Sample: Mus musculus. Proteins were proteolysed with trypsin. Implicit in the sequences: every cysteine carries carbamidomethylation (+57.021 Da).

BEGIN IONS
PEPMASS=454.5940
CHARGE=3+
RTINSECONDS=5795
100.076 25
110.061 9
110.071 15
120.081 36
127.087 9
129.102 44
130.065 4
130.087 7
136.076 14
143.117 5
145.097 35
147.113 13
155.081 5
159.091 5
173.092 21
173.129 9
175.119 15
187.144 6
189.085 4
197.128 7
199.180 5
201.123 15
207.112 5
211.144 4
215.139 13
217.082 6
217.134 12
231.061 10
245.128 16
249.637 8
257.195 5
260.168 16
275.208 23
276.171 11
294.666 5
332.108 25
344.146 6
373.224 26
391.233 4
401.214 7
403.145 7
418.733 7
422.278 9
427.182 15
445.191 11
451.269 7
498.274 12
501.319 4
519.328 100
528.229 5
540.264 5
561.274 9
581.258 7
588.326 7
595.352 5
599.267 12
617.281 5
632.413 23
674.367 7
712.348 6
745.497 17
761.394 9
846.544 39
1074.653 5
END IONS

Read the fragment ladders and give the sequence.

The neutral mass of the precursor (m/z 454.5940, 3+) is 1360.760 Da.

Here is the y series, read from the C-terminus and starting from water plus a proton (19.018):
y1 147.113: +128.095 = K
y2 275.208: +128.095 = K
y3 422.278: +147.070 = F
y4 519.328: +97.050 = P
y5 632.413: +113.085 = L/I
y6 745.497: +113.084 = L/I
y7 846.544: +101.047 = T
y9 1074.653: +228.109 = a mass that would fit D + L/I, or E + V, or M + P
The gap from the last y ion to the whole peptide (MH+) is 287.11, which corresponds to a mass that would fit T + W

b ladder, starting at 1.007 for a proton, read from the N-terminus:
b2 173.092: +172.085 = a mass that would fit A + T
b4 403.145: +230.053 = possibly D + D
b6 617.281: +214.136 = a mass that would fit L/I + T

The complement of y 1074.653 lies 115.03 from b 173.092: D
The complement of y 1074.653 lies 115.02 from b 403.145: D
The complement of y 846.544 lies 113.09 from b 403.145: L/I

That gives <172.085>DDLTLLPFKK; these steps do not settle the rest. Read L as L or I.

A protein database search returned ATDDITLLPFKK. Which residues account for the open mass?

The gap of 172.085 is AT, calculated 172.085.
The whole peptide comes to 1360.760 Da, against 1360.760 measured.

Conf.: 99%
Annotation:
519.328 → y4
129.102 → y1-H2O
846.544 → y7
120.081 → imm F
145.097 → a2
373.224 → int. PFK
332.108 → int. TDD
632.413 → y5
275.208 → y2
173.092 → b2
745.497 → y6
245.128 → int. PF
260.168 → y4^2
147.113 → y1
215.139 → int. IT
217.134 → int. PF-CO
599.267 → b6-H2O
276.171 → int. FK
445.191 → int. TDDI
231.061 → int. DD
422.278 → y3
403.145 → b4
130.087 → y1-NH3
197.128 → int. IT-H2O
187.144 → int. IT-CO
217.082 → int. TD
712.348 → b7-H2O
344.146 → int. DDI
1074.653 → y9
617.281 → b6
155.081 → b2-H2O
257.195 → y2-H2O
501.319 → y4-H2O
189.085 → int. TD-CO
211.144 → int. LP